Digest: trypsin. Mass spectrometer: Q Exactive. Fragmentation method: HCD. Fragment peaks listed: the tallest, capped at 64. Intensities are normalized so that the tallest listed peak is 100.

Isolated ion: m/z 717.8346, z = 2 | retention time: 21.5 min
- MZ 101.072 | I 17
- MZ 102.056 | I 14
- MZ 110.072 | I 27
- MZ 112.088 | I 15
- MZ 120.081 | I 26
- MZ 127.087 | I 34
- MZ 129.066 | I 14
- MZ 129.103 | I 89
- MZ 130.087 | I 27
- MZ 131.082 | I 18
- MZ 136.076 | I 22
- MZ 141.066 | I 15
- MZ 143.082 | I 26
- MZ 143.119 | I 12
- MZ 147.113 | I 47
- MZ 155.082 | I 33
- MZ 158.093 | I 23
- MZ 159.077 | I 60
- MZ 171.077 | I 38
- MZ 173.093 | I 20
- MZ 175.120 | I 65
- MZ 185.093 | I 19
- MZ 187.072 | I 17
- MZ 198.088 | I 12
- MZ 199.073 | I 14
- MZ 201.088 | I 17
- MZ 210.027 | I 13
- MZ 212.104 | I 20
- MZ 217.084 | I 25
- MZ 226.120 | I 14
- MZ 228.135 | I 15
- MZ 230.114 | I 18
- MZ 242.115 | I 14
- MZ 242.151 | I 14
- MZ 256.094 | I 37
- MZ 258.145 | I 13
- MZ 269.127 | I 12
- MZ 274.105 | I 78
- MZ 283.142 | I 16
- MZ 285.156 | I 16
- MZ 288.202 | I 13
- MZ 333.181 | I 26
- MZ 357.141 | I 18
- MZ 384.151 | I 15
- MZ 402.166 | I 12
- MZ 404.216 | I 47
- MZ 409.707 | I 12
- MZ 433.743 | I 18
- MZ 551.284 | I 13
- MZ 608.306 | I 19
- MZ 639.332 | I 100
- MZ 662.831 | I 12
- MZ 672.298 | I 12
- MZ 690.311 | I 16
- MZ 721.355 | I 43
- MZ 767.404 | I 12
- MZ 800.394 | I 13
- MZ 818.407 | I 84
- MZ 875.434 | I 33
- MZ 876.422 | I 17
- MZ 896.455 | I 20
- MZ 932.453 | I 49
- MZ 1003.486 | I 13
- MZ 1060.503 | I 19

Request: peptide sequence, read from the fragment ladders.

For precursor m/z 717.8346 and charge 2+: neutral mass 1433.655 Da.

We read the y series from the C-terminus, starting from water plus a proton (19.018):
y1 147.113: +128.095 = K
y? 333.181: +186.068 = tentatively W, or A + D, or E + G, order unknown
y? 404.216: +71.035 = A
y? 551.284: +147.068 = F
y? 608.306: +57.022 = G
y? 721.355: +113.049 = P(+15.99)
y? 818.407: +97.052 = P
y? 875.434: +57.027 = G
y? 932.453: +57.019 = G
y? 1003.486: +71.033 = A
y? 1060.503: +57.017 = G
Taking the last y ion from MH+ leaves 374.16 = an unread stretch

b ladder from the N-terminus, baseline proton = 1.007:
b2 159.077: +158.070 = tentatively A + S, or G + T, order unknown
b3 274.105: +115.028 = D

The complement of y 1060.503 lies 101.06 from b 274.105: T

From these steps alone: [158.070]DTGAGGPP(ox)GFA[186.068]K.

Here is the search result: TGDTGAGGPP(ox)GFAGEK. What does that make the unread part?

The gap of 158.070 is TG, calculated 158.069.
The gap of 186.068 is GE, calculated 186.064.
Peptide mass: 1433.642 Da (calculated).

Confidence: 90%
Fragment ions:
y1 147.113
y3 333.181
y4 404.216
y5 551.284
y6 608.306
y7 721.355
y8 818.407
y8^2+ 409.707
y9 875.434
y10 932.453
y11 1003.486
y12 1060.503
b2 159.077
b3 274.105
y1-H2O 129.103
y1-NH3 130.087
y2-H2O 258.145
y8-H2O 800.394
b2-H2O 141.066
b3-H2O 256.094
b4-H2O 357.141
a2 131.082
internal GA-CO 101.072
internal GP-CO 127.087
internal GA 129.066
internal P(ox)G-CO 143.082
internal GP 155.082
internal P(ox)G 171.077
internal GE 187.072
internal DT-H2O 199.073
internal GGP 212.104
internal DT 217.084
internal TGA 230.114
internal AGGP 283.142
imm E 102.056
imm F 120.081